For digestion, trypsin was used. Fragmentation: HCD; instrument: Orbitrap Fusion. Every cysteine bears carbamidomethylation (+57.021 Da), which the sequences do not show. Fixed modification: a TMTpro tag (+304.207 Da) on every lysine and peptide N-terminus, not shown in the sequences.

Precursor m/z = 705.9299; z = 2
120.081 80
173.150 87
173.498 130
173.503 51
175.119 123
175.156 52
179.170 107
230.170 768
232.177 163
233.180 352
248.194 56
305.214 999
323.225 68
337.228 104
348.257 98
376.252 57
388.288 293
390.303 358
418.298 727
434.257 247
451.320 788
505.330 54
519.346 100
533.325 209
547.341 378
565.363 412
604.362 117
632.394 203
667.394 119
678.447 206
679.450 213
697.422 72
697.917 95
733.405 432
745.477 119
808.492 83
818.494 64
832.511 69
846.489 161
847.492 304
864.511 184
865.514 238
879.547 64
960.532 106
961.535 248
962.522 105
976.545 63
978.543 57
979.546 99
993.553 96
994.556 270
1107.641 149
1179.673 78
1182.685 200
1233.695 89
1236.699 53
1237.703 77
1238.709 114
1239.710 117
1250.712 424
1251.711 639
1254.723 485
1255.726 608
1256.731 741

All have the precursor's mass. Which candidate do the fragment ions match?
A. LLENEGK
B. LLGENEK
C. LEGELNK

C.

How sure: probable, 90%
Labelled peaks:
305.214,tag ion
451.320,y1
418.298,b1
733.405,b4
565.363,y2
547.341,b2
390.303,a1
847.492,y5-NH3
678.447,y3
864.511,y5
846.489,b5
604.362,b3
960.532,b6
519.346,a2
993.553,y6
818.494,a5